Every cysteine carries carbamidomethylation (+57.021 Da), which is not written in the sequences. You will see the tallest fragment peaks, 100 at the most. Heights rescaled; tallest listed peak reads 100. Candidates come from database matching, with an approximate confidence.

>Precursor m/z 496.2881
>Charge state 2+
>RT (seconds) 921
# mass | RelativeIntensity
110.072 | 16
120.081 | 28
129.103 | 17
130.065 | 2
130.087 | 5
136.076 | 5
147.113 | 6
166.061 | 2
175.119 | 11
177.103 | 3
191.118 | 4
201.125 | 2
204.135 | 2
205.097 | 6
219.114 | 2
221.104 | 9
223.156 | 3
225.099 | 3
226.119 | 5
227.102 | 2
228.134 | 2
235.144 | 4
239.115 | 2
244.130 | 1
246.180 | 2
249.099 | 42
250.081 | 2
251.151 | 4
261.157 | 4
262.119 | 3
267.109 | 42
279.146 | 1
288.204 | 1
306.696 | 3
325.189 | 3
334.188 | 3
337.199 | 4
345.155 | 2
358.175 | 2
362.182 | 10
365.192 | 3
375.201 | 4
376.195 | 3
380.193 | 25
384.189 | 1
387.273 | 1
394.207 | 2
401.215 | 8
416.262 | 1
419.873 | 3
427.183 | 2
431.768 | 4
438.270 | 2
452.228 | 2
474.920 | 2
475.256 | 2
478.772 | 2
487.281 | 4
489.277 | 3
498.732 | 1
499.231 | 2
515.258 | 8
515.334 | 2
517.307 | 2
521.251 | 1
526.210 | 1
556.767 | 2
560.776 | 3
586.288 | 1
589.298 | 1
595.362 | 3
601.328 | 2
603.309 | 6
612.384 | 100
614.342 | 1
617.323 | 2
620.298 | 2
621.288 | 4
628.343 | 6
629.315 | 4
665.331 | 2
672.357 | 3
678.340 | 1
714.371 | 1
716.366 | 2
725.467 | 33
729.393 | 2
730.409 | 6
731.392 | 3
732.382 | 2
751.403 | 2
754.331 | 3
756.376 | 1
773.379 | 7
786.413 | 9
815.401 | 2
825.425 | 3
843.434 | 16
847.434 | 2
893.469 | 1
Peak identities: {"y1 +R": 175.119, "y2 +I": 288.204, "y3 +V": 387.273, "y4 +Q": 515.334, "y5 +P": 612.384, "y5(2+)": 306.696, "y6 +L": 725.467, "y7(2+) +H": 431.768, "b2 +EH": 267.109, "b3 +L": 380.193, "y5-17": 595.362, "b2-18": 249.099, "b3-18": 362.182, "a2": 239.115, "precursor-18(2+)": 487.281, "int HL-28": 223.156, "int PQ": 226.119, "int HL": 251.151, "int PQV": 325.189, "int LPQV": 438.270, "immonium H": 110.072}
Candidate sequences:
1. EHLPQVIR (prob. 99%)
Share of listed intensity explained: 53%
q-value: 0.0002
Measured neutral mass: 990.562 Da
Probable second peptide in the scan: GGLHSWDKDINGGK, 3+, precursor 495.25. Ions: y1 147.113, y2 204.135, b3 228.134, y3 261.157, b4 365.192, y4 375.201, b5 452.228, y6 603.309

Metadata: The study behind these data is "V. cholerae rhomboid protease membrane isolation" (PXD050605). Material from Vibrio cholerae O1 biovar El Tor str. N16961 was analysed. Conditions of this sample: strain: N16961; material: membrane fraction; fraction: gel band 10. Cleavage enzyme: trypsin. The instrument was Orbitrap Fusion Lumos.